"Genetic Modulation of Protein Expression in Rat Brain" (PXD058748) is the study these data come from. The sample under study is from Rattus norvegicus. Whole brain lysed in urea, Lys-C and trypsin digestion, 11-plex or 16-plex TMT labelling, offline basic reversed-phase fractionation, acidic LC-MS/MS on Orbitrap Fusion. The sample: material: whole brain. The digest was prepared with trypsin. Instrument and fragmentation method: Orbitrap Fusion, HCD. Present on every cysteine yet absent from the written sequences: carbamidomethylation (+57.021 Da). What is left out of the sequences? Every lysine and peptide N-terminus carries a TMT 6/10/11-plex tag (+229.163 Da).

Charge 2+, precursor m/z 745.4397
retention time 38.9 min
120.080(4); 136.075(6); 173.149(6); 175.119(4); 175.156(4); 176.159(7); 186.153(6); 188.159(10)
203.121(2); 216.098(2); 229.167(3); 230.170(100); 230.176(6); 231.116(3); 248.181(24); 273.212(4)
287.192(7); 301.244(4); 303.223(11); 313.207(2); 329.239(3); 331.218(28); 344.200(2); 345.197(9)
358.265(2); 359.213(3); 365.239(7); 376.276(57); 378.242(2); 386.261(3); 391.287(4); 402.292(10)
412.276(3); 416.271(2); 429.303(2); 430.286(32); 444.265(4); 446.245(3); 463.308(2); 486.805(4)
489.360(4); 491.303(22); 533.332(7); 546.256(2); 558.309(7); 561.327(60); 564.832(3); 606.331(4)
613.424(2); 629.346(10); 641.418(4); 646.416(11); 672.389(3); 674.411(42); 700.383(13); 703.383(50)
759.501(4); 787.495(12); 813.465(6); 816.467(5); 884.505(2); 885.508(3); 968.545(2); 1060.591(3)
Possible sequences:
1. TVMLIPDDK - very strong, 99%
Calculated mass: 1488.8627 Da
Precursor mass error: +1.4 ppm
Intensity explained: 70%
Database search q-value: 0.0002
Measured neutral mass: 1488.865 Da
Annotated peaks: 203.121 [int. VM-CO]; 230.170 [cleaved tag]; 231.116 [int. VM]; 303.223 [a1]; 331.218 [b1]; 344.200 [int. VML]; 358.265 [y1-H2O]; 376.276 [y1]; 402.292 [a2]; 412.276 [b2-H2O]; 430.286 [b2]; 491.303 [y2]; 533.332 [a3]; 561.327 [b3]; 606.331 [y3]; 646.416 [a4]; 674.411 [b4]; 703.383 [y4]; 759.501 [a5]; 787.495 [b5]; 816.467 [y5]; 1060.591 [y7]